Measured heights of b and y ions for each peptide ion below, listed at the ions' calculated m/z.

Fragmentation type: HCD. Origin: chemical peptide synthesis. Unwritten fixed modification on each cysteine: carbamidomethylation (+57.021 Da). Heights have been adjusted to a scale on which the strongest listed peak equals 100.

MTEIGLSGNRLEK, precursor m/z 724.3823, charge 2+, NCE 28
> 147.113[12] y1
> 233.095[17] b2
> 276.155[6] y2
> 362.138[57] b3
> 389.239[4] y3
> 458.764[1] y8^2
> 475.222[10] b4
> 487.275[7] y9^2
> 530.266[1] b10^2
> 532.244[11] b5
> 543.817[27] y10^2
> 545.341[1] y4
> 608.338[32] y11^2
> 645.328[5] b6
> 651.330[4] b12^2
> 658.862[23] y12^2
> 716.405[27] y6
> 732.360[2] b7
> 803.437[57] y7
> 916.521[22] y8
> 973.543[100] y9
> 1059.525[4] b10
> 1086.627[23] y10
> 1172.609[5] b11
> 1215.669[15] y11
> 1301.652[14] b12
> 1316.717[3] y12

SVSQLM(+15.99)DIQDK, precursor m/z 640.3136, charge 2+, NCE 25
> 147.113[4] y1
> 187.108[35] b2
> 262.140[12] y2
> 274.140[7] b3
> 390.198[13] y3
> 402.198[6] b4
> 439.718[3] y7^2
> 503.282[7] y4
> 503.747[10] y8^2
> 515.282[8] b5
> 547.263[100] y9^2
> 596.798[5] y10^2
> 618.309[16] y5
> 662.318[2] b6
> 765.345[38] y6
> 777.345[3] b7
> 878.429[50] y7
> 890.429[4] b8
> 1006.487[12] y8
> 1018.487[3] b9
> 1093.519[77] y9
> 1133.514[2] b10

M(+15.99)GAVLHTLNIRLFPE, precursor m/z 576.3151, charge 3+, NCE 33
> 148.060[3] y1
> 205.064[15] b2
> 245.113[100] y2
> 276.101[12] b3
> 313.160[6] b6^2
> 363.684[4] b7^2
> 375.170[5] b4
> 392.182[4] y3
> 488.254[4] b5
> 611.840[11] b11^2
> 620.346[13] y10^2
> 625.313[3] b6
> 661.367[9] y5
> 668.382[15] b12^2
> 676.888[5] y11^2
> 726.422[5] y12^2
> 741.916[13] b13^2
> 761.941[4] y13^2
> 774.451[6] y6
> 790.451[11] y14^2
> 888.494[29] y7
> 1001.578[19] y8
> 1102.625[21] y9
> 1239.684[4] y10

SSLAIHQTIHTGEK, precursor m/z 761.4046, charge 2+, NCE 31
> 147.113[23] y1
> 288.155[38] b3
> 333.177[23] y3
> 359.193[85] b4
> 434.225[38] y4
> 525.770[46] y9^2
> 571.283[31] y5
> 582.312[23] y10^2
> 609.336[23] b6
> 617.831[23] y11^2
> 674.373[23] y12^2
> 688.352[31] b13^2
> 737.394[15] b7
> 785.415[38] y7
> 913.474[38] y8
> 1050.533[100] y9
> 1088.585[15] b10
> 1163.617[15] y10

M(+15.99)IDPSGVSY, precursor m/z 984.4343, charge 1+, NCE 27
> 261.127[10] b2
> 269.113[3] y2
> 376.154[27] b3
> 425.203[2] y4
> 473.206[2] b4
> 512.235[2] y5
> 560.238[12] b5
> 609.288[94] y6
> 617.260[13] b6
> 716.328[100] b7
> 724.315[25] y7
> 803.360[21] b8
> 837.399[1] y8